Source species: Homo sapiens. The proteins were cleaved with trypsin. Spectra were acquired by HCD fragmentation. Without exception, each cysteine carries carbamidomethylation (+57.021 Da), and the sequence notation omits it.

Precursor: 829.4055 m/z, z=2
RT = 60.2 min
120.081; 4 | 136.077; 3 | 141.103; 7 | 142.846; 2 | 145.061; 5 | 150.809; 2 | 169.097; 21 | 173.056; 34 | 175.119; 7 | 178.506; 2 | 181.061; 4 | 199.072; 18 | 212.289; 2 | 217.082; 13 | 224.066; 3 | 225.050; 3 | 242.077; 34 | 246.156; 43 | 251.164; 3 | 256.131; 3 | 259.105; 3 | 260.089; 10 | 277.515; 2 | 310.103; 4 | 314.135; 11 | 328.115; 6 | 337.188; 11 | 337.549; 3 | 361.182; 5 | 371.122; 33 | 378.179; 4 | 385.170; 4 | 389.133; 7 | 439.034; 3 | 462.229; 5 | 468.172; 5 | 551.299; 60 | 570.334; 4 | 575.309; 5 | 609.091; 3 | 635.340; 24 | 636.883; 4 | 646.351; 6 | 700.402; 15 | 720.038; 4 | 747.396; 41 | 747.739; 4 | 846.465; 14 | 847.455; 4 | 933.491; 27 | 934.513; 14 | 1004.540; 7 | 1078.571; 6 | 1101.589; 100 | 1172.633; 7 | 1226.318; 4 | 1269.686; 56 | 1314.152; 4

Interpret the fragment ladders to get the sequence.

Charge 2+ and m/z 829.4055 put the neutral mass of the precursor at 1656.796 Da.

y series, C-terminal end first, starting from the mass of water plus a proton (19.018):
y1 175.119: +156.101 = R
y2 246.156: +71.037 = A
y3 361.182: +115.026 = D
y4 462.229: +101.047 = T
y5 575.309: +113.080 = L/I
y6 646.351: +71.042 = A
y7 747.396: +101.045 = T
y8 846.465: +99.069 = V
y9 933.491: +87.026 = S
y10 1004.540: +71.049 = A
y11 1101.589: +97.049 = P
y12 1172.633: +71.044 = A
y13 1269.686: +97.053 = P
From the last y ion up to MH+: 388.12 = a gap (residues unknown)

b-ion series, N-terminus onward, starting at 1.007 (a proton):
b 173.056: +172.049 = a gap (could be D + G, in either order)
b 260.089: +87.033 = S
b 389.133: +129.044 = E

From these steps alone: [gap 172.049]SEPAPASVTALTDAR. Any L could be I.

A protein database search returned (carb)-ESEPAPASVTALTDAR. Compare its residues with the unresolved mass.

172.049: (carb)-E, 172.048 by calculation
Calculated mass 1656.795 Da; observed 1656.796 Da.

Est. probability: 99%
Peak annotations: [(141.103, "PA-CO internal"), (145.061, "a1"), (169.097, "PA internal"), (173.056, "b1"), (175.119, "y1"), (199.072, "SE-H2O internal"), (217.082, "SE internal"), (242.077, "b2-H2O"), (246.156, "y2"), (256.131, "PAS internal"), (260.089, "b2"), (314.135, "SEP internal"), (337.188, "PAPA internal"), (361.182, "y3"), (371.122, "b3-H2O"), (385.170, "SEPA internal"), (389.133, "b3"), (462.229, "y4"), (468.172, "b4-H2O"), (551.299, "y11^2+"), (575.309, "y5"), (635.340, "y13^2+"), (646.351, "y6"), (747.396, "y7"), (846.465, "y8"), (933.491, "y9"), (1004.540, "y10"), (1101.589, "y11"), (1172.633, "y12"), (1269.686, "y13")]